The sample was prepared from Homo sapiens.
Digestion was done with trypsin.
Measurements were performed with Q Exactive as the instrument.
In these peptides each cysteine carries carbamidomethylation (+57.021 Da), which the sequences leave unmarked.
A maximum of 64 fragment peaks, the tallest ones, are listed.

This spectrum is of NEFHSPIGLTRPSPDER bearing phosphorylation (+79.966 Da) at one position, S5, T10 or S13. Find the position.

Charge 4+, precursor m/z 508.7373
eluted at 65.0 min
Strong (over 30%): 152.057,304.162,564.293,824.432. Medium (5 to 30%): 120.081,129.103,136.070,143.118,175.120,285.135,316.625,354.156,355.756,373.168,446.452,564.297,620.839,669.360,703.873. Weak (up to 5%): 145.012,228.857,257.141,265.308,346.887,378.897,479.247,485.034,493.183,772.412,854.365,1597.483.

Putting the modification on S5 matches y10²⁺ at 564.293, y11²⁺ at 620.839 and y12²⁺ at 669.360; putting it on T10 does not. On the basis of y10²⁺ at 564.293, y11²⁺ at 620.839 and y12²⁺ at 669.360, the site that fits is S5, not S13. The modification lies on S5, hence NEFHS[+79.9663]PIGLTRPSPDER.

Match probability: 99%
Peak annotations: y10²⁺ = 564.293, y2 = 304.162, imm F = 120.081, y12²⁺ = 669.360, y13-H3PO4²⁺ = 703.873, y1 = 175.120, y11²⁺ = 620.839, int. FH = 285.135, y14-H3PO4²⁺ = 772.412, y8²⁺ = 479.247, int. FH-CO = 257.141